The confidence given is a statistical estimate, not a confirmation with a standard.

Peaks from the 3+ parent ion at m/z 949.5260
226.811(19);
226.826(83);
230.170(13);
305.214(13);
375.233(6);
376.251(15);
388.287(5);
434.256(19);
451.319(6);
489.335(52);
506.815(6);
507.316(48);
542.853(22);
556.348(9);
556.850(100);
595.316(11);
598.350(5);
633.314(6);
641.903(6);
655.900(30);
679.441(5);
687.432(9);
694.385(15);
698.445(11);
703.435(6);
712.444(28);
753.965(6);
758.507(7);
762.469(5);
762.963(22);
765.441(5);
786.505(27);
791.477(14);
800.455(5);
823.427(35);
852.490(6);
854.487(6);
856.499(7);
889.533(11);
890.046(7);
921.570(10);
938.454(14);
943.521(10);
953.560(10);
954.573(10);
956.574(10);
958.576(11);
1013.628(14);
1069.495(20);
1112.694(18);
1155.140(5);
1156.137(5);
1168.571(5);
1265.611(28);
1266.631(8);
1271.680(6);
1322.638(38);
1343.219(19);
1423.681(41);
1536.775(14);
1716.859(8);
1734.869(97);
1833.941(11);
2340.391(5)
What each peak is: b(4)++ 556.850; y(16) 1734.869; b(3)++ 507.316; y(13) 1423.681; y(12) 1322.638; y(7) 823.427; b(6)++ 655.900; y(11) 1265.611; b(7)++ 712.444; b(8)++ 762.963; y(9) 1069.495; b(1) 434.256; b(4) 1112.694; y(6) 694.385; b(9)++ 791.477; b(3) 1013.628; y(14) 1536.775; y(8) 938.454; tag ion 305.214; y(5) 595.316; y(17) 1833.941; b(11)++ 889.533; precursor-H2O+++ 943.521; y(16)-H2O 1716.859; y(3) 375.233; b(8)-H2O++ 753.965; y(11)++ 633.314; b(7)-H2O++ 703.435; internal FK[TMTpro]V 679.441; y(10) 1168.571; b(16)++ 1155.140
Assignment: [TMTpro]-EFK[TMTpro]VPTLTGPVMDEVGYLSR - 99%
Modified residues: a TMTpro tag on the N-terminus and a TMTpro tag on K3; Molecular formula: C117[13C]14H210N26[15N]4O37S; Monoisotopic mass: 2845.5545 Da; Error: +0.6 ppm; Bonds covered: 15 of 19; Protein: Hypothetical membrane spanning protein (Bd1208, Q6MNN6); Protein positions: 22-41; Organism: Bdellovibrio bacteriovorus

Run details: Digestion of the proteins employed trypsin. Mass spectrometer used: Orbitrap Fusion Lumos.